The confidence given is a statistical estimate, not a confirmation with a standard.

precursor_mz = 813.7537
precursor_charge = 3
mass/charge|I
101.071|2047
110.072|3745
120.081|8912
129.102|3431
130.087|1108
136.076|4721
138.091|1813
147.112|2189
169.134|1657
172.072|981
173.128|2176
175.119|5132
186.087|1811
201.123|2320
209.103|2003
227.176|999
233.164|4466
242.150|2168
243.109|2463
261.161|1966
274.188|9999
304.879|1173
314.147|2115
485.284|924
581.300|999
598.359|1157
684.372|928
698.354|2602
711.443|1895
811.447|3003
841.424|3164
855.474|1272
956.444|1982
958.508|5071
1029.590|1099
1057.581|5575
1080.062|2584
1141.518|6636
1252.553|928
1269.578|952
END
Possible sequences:
1. FIVSGHGIFVIQGQDGTFFDVR	0.99
Calculated monoisotopic mass: 2438.2383 Da; Precursor mass error: +0.4 ppm; Bonds covered: 11 of 21; Protein's organism: Bacillus subtilis; Observed mass: 2438.239 Da
Marked peaks: imm Q = 101.071 | imm H = 110.072 | imm F = 120.081 | y1 = 175.119 | int(QG) = 186.087 | a2 = 233.164 | int(IQ) = 242.150 | b2 = 261.161 | y2 = 274.188 | int(QGQ) = 314.147 | b7 = 698.354 | b8 = 811.447 | y7 = 841.424 | y8 = 956.444 | b9 = 958.508 | a10 = 1029.590 | b10 = 1057.581 | y10 = 1141.518 | y11-17 = 1252.553 | y11 = 1269.578

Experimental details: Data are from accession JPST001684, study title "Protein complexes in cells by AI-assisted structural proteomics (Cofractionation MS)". Source species: Bacillus subtilis subsp. subtilis str. 168. Recorded for this sample: strain: 168. Proteolysis: trypsin. These spectra were measured on Q Exactive.